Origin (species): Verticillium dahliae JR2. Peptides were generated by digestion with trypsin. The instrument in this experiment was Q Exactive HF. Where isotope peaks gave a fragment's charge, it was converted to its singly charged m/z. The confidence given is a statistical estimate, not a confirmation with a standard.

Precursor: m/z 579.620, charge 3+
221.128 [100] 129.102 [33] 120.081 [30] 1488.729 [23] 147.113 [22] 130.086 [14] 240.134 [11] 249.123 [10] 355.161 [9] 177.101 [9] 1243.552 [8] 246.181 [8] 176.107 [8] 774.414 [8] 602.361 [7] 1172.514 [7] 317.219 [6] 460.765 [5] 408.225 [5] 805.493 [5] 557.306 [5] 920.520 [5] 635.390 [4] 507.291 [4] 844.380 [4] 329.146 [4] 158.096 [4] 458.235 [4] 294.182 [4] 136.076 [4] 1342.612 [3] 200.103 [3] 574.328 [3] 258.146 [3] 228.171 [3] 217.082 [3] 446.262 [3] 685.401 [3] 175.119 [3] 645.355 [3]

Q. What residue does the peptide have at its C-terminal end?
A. Residue: lysine (K).

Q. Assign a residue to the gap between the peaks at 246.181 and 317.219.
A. They sit 71.038 apart, and that matches alanine (A) (residue mass 71.037).

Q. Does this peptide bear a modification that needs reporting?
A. None.

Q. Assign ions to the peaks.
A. 120.081: imm F; 129.102: y1-H2O; 130.086: y1-NH3; 147.113: y1; 200.103: internal QA; 217.082: internal SE; 221.128: a2; 228.171: y2-H2O; 246.181: y2; 249.123: b2; 317.219: y3; 329.146: internal AQE; 446.262: y4; 645.355: y6; 1488.729: y13

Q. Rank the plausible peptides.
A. {"TFSEDDRIQAQEAVK": "99%"}

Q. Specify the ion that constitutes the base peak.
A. For m/z 221.128, the assignment is a2: the first 2 residues (TF), charge 1+, minus CO.